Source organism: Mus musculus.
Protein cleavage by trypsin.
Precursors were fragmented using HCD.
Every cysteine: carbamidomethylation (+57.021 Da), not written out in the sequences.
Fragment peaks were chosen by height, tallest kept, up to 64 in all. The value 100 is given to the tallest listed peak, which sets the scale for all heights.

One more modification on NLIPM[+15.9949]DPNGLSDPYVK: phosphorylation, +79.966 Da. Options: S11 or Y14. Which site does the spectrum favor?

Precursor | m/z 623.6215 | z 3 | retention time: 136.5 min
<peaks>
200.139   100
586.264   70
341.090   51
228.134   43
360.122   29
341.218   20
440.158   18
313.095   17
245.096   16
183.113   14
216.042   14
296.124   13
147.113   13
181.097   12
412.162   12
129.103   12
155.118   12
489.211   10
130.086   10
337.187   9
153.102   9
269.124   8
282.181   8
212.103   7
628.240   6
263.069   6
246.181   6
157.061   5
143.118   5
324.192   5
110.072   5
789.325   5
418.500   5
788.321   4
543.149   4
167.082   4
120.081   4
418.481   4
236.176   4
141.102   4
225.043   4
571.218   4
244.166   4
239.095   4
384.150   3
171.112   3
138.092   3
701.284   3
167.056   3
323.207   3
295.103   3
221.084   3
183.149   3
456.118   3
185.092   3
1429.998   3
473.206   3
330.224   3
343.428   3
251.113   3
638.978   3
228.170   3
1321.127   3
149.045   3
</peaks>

The site turns out to be Y14: NLIPM[+15.9949]DPNGLSDPY[+79.9663]VK. Y14 fits y3 at 489.211, y4 at 586.264 and y5 at 701.284; the alternative, S11, fails to.

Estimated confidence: 99%
Peak assignments: [(147.113, "y1"), (246.181, "y2"), (489.211, "y3"), (586.264, "y4"), (701.284, "y5"), (788.321, "y6"), (228.134, "b2"), (341.218, "b3"), (129.103, "y1-18"), (130.086, "y1-17"), (228.170, "y2-18"), (323.207, "b3-18"), (324.192, "b3-17"), (200.139, "a2"), (143.118, "int(GL-28)"), (171.112, "int(GL)"), (212.103, "int(PN)"), (245.096, "int(PM[+15.9949])"), (263.069, "int(M[+15.9949]D)"), (269.124, "int(PNG)"), (313.095, "int(PY[+79.9663]-28)"), (341.090, "int(PY[+79.9663])"), (360.122, "int(PM[+15.9949]D)"), (384.150, "int(DPNG)"), (440.158, "int(PY[+79.9663]V)"), (456.118, "int(DPY[+79.9663])"), (473.206, "int(IPM[+15.9949]D)"), (543.149, "int(SDPY[+79.9663])"), (571.218, "int(PM[+15.9949]DPN)"), (628.240, "int(PM[+15.9949]DPNG)"), (216.042, "imm(Y(ph))")]